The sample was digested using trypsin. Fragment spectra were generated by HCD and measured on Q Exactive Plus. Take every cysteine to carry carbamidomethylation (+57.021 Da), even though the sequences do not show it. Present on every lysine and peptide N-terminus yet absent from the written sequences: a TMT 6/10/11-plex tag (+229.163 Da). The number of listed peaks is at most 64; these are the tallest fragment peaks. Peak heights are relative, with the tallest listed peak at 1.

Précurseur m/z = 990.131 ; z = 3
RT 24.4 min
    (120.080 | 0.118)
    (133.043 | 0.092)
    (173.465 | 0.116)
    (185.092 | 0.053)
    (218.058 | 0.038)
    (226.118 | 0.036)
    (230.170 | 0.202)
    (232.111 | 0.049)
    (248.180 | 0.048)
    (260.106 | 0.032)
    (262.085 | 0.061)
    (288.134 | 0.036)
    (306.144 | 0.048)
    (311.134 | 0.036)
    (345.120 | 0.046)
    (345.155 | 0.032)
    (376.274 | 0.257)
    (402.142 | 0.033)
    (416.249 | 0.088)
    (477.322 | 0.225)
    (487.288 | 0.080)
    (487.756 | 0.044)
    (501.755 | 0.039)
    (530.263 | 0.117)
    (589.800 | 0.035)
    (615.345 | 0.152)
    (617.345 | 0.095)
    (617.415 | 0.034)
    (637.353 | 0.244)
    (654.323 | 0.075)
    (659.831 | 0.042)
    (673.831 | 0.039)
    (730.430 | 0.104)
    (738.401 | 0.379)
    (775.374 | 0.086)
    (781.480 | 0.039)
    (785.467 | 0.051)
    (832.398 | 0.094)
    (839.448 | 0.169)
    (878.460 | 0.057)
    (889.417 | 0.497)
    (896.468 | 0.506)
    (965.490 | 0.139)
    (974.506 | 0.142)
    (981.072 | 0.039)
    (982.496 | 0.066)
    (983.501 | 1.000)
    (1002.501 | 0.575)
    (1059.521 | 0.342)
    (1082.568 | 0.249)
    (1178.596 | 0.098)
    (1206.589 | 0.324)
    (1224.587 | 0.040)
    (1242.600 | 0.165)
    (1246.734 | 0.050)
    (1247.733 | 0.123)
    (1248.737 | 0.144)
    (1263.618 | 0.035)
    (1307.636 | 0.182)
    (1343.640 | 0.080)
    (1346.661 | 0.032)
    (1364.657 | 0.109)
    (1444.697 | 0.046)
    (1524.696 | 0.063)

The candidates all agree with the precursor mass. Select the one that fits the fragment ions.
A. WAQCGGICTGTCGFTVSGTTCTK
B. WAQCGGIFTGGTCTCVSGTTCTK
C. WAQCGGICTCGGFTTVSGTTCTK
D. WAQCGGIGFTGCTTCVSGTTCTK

Answer: D

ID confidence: 99%
Labelled peaks: 376.274 -> y1, 477.322 -> y2, 637.353 -> y3, 738.401 -> y4, 839.448 -> y5, 896.468 -> y6, 983.501 -> y7, 1082.568 -> y8, 1242.600 -> y9, 1343.640 -> y10, 1444.697 -> y11, 416.249 -> b1, 487.288 -> b2, 615.345 -> b3, 775.374 -> b4, 832.398 -> b5, 889.417 -> b6, 1002.501 -> b7, 1059.521 -> b8, 1206.589 -> b9, 1307.636 -> b10, 1364.657 -> b11, 1524.696 -> b12, 878.460 -> y6-H2O, 965.490 -> y7-H2O, 1224.587 -> y9-H2O, 1346.661 -> b11-H2O, 974.506 -> a7, 1178.596 -> a9, 218.058 -> int. CG, 232.111 -> int. CV-CO, 260.106 -> int. CV, 262.085 -> int. CT, 288.134 -> int. GFT-H2O, 306.144 -> int. GFT, 120.080 -> F immonium, 133.043 -> C(cam) immonium, 230.170 -> cleaved tag
Another precursor seems to contribute: TAGSAIPANALYLQK (2+), giving 617.345 -> b5, 617.415 -> y3, 730.430 -> b6, 1246.734 -> y9